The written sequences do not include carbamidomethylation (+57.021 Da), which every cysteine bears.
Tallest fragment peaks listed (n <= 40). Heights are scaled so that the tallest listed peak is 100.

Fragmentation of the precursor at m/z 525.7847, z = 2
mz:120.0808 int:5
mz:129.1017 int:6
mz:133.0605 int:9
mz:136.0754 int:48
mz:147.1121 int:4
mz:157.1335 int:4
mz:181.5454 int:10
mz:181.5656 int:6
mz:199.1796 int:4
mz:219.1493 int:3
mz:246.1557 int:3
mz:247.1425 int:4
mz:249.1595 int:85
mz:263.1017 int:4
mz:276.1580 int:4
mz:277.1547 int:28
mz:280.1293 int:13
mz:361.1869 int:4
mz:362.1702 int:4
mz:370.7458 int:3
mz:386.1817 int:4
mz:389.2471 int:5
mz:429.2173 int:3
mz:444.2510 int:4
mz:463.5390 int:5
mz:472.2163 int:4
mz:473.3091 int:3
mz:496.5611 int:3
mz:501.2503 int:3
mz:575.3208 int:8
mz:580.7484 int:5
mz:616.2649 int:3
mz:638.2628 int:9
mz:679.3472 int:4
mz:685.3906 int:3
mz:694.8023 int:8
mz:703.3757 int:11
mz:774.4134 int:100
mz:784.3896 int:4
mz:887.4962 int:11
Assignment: YLAQWLEK
Conf.: 0.99
Modified residues: none | Molecular formula: C51H75N11O13 | Calculated monoisotopic mass: 1049.5546 Da | Intensity explained: 69% | Cleavages seen: 6 of 7 | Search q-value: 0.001 | Taxon: Mus musculus | Measured neutral mass: 1049.555 Da | Termini: one end was not made by the enzyme
Identified fragments:
mz,ion
774.4134,y6
249.1595,a2
136.0754,imm(Y)
277.1547,b2
887.4962,y7
703.3757,y5
575.3208,y4
129.1017,y1-H2O
147.1121,y1
444.2510,y7++
386.1817,int(AQW)
276.1580,y2

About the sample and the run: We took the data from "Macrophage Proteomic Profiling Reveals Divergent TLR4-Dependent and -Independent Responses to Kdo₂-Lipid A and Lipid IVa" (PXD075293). Taxonomy: Mus musculus. Urea lysis, TCEP reduction, iodoacetamide alkylation, overnight trypsin digestion, C18 ZipTip desalting; nano-LC C18 50 cm column, 190 min gradient, Orbitrap Fusion Eclipse, positive mode, data-dependent HCD, label-free. Recorded for this sample: strain: immortalized bone-marrow-derived macrophages (iBMDM); material: cells; genotype: wild type; treatment: Pam3CSK4 priming then transfected Kdo2-lipid A (double stimulation); time: 6 h priming then 24 h transfection. Protease used: trypsin. The data were collected using HCD fragmentation.